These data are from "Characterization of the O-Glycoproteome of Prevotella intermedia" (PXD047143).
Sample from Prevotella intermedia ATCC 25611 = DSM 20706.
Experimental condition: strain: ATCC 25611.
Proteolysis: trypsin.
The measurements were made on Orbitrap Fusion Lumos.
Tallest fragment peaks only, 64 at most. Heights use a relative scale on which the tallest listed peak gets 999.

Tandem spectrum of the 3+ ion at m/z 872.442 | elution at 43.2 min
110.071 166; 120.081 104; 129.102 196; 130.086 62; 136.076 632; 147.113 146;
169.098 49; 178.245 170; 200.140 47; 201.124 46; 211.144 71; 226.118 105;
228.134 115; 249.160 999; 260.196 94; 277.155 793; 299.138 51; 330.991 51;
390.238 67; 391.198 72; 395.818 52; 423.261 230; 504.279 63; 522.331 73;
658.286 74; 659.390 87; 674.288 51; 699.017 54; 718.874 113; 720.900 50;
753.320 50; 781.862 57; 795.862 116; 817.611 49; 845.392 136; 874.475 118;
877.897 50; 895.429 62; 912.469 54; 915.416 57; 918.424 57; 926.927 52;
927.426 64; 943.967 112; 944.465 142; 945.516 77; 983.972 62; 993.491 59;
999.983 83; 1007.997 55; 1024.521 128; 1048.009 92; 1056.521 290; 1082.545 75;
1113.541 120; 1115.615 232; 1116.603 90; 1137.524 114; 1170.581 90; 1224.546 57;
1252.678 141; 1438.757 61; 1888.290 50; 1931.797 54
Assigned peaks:
ion	m/z
y1	147.113
y2	260.196
y3	423.261
y4	522.331
y5	659.390
y7	874.475
y8	945.516
y10	1115.615
y11	1252.678
y12	1438.757
y16^2+	943.967
y17^2+	1007.997
y18^2+	1056.521
y19^2+	1113.541
b2	277.155
b3	390.238
b4	504.279
y1-H2O	129.102
y1-NH3	130.086
y18-NH3^2+	1048.009
a2	249.160
internal-LN-CO	200.140
internal-PQ	226.118
internal-LN	228.134
internal-YLN	391.198
imm H	110.071
imm Y	136.076
y16^2+ 13C	944.465
Best match: IYLNPQGM[Dioxidation]LDWHGLASQHVYLK
Match probability: 0.75
Also possible: IYLNPQGMLDW[Dioxidation]HGLASQHVYLK - 0.10
Localization is not certain.
Measured neutral mass: 2614.304 Da